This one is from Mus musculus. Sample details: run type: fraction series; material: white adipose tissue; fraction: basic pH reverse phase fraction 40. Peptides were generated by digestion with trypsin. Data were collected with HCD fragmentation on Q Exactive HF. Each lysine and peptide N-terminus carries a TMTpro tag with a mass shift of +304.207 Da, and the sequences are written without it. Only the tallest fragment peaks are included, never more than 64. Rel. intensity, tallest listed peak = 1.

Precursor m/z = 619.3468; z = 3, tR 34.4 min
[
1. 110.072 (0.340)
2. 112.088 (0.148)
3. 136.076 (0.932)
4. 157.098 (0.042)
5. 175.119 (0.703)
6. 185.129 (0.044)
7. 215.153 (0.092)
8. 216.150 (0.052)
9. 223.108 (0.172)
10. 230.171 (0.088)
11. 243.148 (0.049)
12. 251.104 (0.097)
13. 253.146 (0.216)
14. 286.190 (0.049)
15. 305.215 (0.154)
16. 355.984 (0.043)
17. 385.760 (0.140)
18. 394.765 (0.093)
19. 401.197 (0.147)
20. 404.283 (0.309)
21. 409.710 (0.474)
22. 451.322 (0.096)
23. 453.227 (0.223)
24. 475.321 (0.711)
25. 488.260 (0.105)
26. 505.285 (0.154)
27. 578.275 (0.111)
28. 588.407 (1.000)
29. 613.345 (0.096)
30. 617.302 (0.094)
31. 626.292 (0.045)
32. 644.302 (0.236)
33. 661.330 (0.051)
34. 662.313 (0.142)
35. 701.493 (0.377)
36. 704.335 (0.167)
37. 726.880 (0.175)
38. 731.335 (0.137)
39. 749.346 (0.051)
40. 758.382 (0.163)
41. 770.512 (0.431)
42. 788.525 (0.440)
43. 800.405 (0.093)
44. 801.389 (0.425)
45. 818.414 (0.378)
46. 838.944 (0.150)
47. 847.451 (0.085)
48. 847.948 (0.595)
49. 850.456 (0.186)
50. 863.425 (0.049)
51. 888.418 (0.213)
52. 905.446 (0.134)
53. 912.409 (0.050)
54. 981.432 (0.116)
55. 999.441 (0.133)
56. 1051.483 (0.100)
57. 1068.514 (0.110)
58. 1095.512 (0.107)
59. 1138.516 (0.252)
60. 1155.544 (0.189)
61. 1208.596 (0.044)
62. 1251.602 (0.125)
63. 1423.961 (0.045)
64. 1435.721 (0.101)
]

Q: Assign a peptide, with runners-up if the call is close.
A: VALLSYSPSESSRR
Estimated probability: 99%

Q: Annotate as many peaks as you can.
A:
| m/z | ion |
|---|---|
| 175.119 | y(1) |
| 505.285 | y(4) |
| 253.146 | y(4) 2+ |
| 818.414 | y(7) |
| 409.710 | y(7) 2+ |
| 905.446 | y(8) |
| 453.227 | y(8) 2+ |
| 1068.514 | y(9) |
| 1155.544 | y(10) |
| 578.275 | y(10) 2+ |
| 726.880 | y(13) 2+ |
| 404.283 | b(1) |
| 475.321 | b(2) |
| 588.407 | b(3) |
| 701.493 | b(4) |
| 788.525 | b(5) |
| 488.260 | y(4)-NH3 |
| 617.302 | y(5)-NH3 |
| 704.335 | y(6)-NH3 |
| 800.405 | y(7)-H2O |
| 801.389 | y(7)-NH3 |
| 401.197 | y(7)-NH3 2+ |
| 888.418 | y(8)-NH3 |
| 1051.483 | y(9)-NH3 |
| 1138.516 | y(10)-NH3 |
| 1251.602 | y(11)-NH3 |
| 1435.721 | y(13)-NH3 |
| 770.512 | b(5)-H2O |
| 613.345 | precursor-H2O 3+ |
| 185.129 | AL internal |
| 223.108 | SY-CO internal |
| 251.104 | SY internal |
| 644.302 | PSESSR internal |
| 112.088 | immonium R-NH3 |
| 136.076 | immonium Y |
| 305.215 | whole tag |

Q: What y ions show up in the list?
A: y1, y4, y7, y8, y9, y10 and y13.

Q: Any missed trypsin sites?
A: 1, on the C-terminal side of R13.